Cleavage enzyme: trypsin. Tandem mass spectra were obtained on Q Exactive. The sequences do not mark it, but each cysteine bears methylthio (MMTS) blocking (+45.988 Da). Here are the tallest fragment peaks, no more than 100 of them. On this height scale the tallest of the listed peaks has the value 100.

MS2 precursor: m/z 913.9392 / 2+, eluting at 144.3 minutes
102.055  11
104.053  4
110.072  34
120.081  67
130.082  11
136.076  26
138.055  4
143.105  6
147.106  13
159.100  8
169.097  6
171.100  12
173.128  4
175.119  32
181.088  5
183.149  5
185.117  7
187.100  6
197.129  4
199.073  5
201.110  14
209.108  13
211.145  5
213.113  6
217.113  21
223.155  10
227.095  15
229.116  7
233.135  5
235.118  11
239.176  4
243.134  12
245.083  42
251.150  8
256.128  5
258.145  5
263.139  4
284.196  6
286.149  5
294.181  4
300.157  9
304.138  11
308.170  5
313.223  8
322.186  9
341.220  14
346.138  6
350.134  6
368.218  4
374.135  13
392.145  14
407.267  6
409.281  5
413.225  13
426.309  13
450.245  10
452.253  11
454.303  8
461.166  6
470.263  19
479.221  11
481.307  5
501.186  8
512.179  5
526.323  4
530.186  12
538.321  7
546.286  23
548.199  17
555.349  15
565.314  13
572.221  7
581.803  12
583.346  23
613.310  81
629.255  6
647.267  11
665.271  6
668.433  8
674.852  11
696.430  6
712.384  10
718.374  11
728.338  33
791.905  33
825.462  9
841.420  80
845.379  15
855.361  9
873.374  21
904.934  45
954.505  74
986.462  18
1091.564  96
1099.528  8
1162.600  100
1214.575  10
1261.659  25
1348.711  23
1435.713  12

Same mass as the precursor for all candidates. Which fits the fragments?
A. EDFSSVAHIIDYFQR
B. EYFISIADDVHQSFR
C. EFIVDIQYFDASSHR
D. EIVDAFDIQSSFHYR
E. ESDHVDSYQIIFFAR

A, namely EDFSSVAHIIDYFQR.

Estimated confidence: 99%
Marked peaks: {"175.12": "y1", "450.25": "y3", "613.31": "y4", "728.34": "y5", "841.42": "y6", "954.51": "y7", "1091.56": "y8", "546.29": "y8++", "1162.60": "y9", "581.80": "y9++", "1261.66": "y10", "1348.71": "y11", "674.85": "y11++", "718.37": "y12++", "791.91": "y13++", "392.15": "b3", "665.27": "b6", "873.37": "b8", "986.46": "b9", "1214.58": "b11", "286.15": "y2-NH3", "374.14": "b3-H2O", "461.17": "b4-H2O", "548.20": "b5-H2O", "647.27": "b6-H2O", "855.36": "b8-H2O", "102.06": "a1", "845.38": "a8", "904.93": "parent-H2O++", "223.16": "int(HI-CO)", "229.12": "int(ID)", "251.15": "int(HI)", "258.15": "int(SVA)", "308.17": "int(VAH)", "322.19": "int(AHI)", "350.13": "int(DFS)", "110.07": "Imm-H", "120.08": "Imm-F", "136.08": "Imm-Y"}